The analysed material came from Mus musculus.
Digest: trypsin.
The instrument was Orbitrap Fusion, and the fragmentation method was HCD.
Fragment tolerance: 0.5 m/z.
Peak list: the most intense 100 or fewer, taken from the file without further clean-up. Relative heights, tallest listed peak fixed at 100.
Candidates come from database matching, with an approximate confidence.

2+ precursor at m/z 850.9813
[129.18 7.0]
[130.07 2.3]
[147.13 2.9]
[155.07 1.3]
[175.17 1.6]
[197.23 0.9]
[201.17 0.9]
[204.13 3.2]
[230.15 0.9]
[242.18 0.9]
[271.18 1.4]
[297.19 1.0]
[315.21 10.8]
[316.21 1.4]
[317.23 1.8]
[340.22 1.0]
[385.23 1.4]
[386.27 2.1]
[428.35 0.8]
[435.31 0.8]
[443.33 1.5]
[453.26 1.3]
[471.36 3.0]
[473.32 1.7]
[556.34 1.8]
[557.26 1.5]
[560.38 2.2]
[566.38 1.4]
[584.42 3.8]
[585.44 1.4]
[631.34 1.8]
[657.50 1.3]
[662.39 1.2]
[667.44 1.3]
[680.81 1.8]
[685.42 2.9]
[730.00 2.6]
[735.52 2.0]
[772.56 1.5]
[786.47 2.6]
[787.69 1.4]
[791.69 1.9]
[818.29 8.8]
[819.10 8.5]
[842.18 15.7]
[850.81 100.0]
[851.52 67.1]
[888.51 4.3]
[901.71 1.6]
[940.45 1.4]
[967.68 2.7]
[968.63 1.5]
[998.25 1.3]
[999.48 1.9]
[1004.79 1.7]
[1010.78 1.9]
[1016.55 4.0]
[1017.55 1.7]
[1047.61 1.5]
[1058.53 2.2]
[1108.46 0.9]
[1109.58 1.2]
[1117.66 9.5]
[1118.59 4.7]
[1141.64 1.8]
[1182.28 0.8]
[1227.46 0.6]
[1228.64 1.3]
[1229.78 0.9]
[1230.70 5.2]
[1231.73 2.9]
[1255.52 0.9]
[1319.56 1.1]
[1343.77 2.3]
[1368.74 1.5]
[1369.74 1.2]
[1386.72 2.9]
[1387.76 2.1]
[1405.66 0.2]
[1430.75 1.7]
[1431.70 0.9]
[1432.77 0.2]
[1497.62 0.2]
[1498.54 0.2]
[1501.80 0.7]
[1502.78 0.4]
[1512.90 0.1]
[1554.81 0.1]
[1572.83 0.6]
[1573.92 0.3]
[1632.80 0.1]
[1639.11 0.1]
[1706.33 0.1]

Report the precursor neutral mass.
The m/z less the proton mass (1.00728), all multiplied by 2, is 1699.948 Da.

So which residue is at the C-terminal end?
Lysine, written K.

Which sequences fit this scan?
KAASLLTQSGLASSAPAK
Match confidence: 0.99

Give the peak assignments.
129.18 y1-H2O+, 147.13 y1+, 201.17 y2-NH3+, 271.18 b3+, 297.19 y3-H2O+, 315.21 y3+, 340.22 b4-H2O+, 386.27 y4+, 443.33 a5+, 453.26 b5-H2O+, 471.36 b5+, 473.32 y5+, 556.34 a6+, 560.38 y6+, 566.38 b6-H2O+, 584.42 b6+, 585.44 b6+ iso1, 631.34 y7+, 657.50 a7+, 667.44 b7-H2O+, 685.42 b7+, 842.18 prec-H2O++, 888.51 y10+, 940.45 b10-NH3+, 1016.55 y11+, 1017.55 y11+ iso1, 1117.66 y12+, 1118.59 y12+ iso1, 1141.64 b12+, 1228.64 b13+, 1229.78 b13+ iso1, 1230.70 y13+, 1231.73 y13+ iso1, 1343.77 y14+, 1368.74 b15-H2O+, 1386.72 b15+, 1387.76 b15+ iso1, 1430.75 y15+, 1431.70 y15+ iso1, 1501.80 y16+, 1502.78 y16+ iso1, 1572.83 y17+, 1573.92 y17+ iso1

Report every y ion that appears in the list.
y1, y3, y4, y5, y6, y7, y10, y11, y12, y13, y14, y15, y16 and y17.